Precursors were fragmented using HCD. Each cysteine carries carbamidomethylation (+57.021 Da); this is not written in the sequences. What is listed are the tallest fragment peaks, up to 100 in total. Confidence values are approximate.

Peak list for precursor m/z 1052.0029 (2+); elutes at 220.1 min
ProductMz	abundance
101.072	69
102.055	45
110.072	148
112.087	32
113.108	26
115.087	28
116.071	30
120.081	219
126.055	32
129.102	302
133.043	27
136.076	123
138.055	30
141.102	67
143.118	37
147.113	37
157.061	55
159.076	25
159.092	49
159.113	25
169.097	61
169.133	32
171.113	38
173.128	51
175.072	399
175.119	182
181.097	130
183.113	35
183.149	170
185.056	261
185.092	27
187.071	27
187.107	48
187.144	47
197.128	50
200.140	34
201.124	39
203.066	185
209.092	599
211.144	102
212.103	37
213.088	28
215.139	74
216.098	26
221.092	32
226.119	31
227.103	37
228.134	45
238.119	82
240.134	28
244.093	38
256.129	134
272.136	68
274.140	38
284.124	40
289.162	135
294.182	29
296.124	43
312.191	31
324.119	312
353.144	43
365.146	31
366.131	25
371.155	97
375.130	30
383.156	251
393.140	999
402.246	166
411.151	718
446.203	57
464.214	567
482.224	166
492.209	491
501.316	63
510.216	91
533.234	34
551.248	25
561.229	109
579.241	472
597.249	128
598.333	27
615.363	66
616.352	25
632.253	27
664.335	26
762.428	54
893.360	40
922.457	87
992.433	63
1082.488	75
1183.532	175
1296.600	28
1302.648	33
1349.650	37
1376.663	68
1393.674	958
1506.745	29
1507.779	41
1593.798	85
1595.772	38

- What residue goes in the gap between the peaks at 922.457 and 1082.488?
  With a residue mass of 160.031, cysteine (C) with carbamidomethylation matches the gap of 160.031.

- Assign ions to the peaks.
  y1 175.119 | y2 289.162 | y3 402.246 | y4 501.316 | y5 615.363 | y6 762.428 | y7 922.457 | y8 1082.488 | y9 1183.532 | y11 1393.674 | y12 1506.745 | y13 1593.798 | b2 209.092 | b3 324.119 | b4 411.151 | b5 510.216 | b6 597.249 | y2-NH3 272.136 | y5-NH3 598.333 | b4-H2O 393.140 | b5-H2O 492.209 | b6-H2O 579.241 | a2 181.097 | a3 296.124 | a4 383.156 | a5 482.224 | internal-SV-CO 159.113 | internal-SV-H2O 169.097 | internal-SI-CO 173.128 | internal-DS-CO 175.072 | internal-SI-H2O 183.113 | internal-IP-CO 183.149 | internal-DS-H2O 185.056 | internal-PD-CO 185.092 | internal-SV 187.107 | internal-IT-CO 187.144 | internal-IT-H2O 197.128 | internal-IN-CO 200.140 | internal-SI 201.124 | internal-DS 203.066 | internal-IP 211.144 | internal-PD 213.088 | internal-IT 215.139 | internal-IN 228.134 | internal-SVS-H2O 256.129 | internal-SVS 274.140 | internal-PIT-H2O 294.182 | internal-PIT 312.191 | internal-PITCC 632.253 | imm. Q 101.072 | imm. R-NH3 112.087 | imm. F 120.081 | imm. C(cam) 133.043

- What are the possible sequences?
  [Gln->pyro-Glu]-QPDSVSIPITCCFNVINR
Posterior probability: 99%
Alternatives: nothing close

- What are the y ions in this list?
  y1, y2, y3, y4, y5, y6, y7, y8, y9, y11, y12 and y13.